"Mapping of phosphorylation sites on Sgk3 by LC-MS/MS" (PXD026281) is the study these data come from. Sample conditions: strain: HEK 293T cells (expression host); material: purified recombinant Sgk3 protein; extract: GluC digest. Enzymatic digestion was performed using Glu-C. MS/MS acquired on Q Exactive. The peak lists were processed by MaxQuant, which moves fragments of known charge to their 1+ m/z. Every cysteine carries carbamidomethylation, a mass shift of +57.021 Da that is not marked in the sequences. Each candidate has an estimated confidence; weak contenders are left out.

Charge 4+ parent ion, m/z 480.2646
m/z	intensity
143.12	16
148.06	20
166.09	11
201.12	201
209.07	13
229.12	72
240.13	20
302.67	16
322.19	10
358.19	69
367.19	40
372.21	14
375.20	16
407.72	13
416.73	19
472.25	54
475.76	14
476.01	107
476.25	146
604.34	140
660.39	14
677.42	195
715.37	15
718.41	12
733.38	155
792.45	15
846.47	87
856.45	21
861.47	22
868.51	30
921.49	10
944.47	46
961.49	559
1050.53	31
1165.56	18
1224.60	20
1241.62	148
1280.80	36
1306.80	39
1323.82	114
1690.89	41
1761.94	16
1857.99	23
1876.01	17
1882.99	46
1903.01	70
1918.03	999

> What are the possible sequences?
ARIRQKDEEDKARFR (confident)

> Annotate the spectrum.
322.19 y2
475.76 parent-H2O^4
476.01 parent-NH3^4
660.39 y5-NH3
677.42 y5
792.45 y6
868.51 b7
921.49 y7
1050.53 y8
1165.56 y9
1224.60 b10-NH3
1241.62 b10
1690.89 y13
1918.03 parent

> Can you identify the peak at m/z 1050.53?
m/z 1050.53 represents y8, namely the last 8 residues (EEDKARFR), charge 1+.

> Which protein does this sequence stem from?
AH receptor-interacting protein (AIP, O00170), residues 311 to 325.